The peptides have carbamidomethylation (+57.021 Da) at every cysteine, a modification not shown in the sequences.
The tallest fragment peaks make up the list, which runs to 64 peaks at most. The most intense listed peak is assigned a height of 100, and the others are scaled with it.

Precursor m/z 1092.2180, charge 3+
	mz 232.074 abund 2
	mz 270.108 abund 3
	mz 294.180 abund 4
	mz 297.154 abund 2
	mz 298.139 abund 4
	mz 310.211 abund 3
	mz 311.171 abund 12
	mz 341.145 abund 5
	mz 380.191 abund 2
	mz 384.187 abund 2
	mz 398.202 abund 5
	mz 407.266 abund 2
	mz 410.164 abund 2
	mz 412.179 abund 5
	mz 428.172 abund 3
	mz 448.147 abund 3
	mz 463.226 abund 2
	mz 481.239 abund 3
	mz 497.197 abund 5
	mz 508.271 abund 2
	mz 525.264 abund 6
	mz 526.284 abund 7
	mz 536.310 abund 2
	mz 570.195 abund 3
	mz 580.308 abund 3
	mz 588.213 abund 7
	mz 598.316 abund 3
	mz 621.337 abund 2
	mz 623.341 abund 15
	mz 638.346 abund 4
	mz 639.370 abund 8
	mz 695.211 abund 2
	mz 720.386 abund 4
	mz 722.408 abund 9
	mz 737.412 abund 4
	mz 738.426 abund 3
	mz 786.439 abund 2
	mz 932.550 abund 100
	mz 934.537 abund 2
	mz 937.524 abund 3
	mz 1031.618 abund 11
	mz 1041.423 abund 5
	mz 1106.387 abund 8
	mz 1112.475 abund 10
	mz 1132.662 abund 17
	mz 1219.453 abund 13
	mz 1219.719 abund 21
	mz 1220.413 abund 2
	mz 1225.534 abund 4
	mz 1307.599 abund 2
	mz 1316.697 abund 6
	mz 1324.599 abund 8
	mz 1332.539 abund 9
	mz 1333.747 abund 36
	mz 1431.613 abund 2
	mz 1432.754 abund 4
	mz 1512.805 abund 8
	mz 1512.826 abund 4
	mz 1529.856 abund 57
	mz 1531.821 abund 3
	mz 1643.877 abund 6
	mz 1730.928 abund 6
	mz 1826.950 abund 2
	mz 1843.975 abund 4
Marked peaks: no ion series assigned
Leading candidate: not identified
Precursor neutral mass: 3273.632 Da

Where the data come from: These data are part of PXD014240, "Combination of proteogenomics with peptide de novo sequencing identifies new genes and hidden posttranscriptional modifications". The material is from Sordaria macrospora. Proteins were digested with trypsin.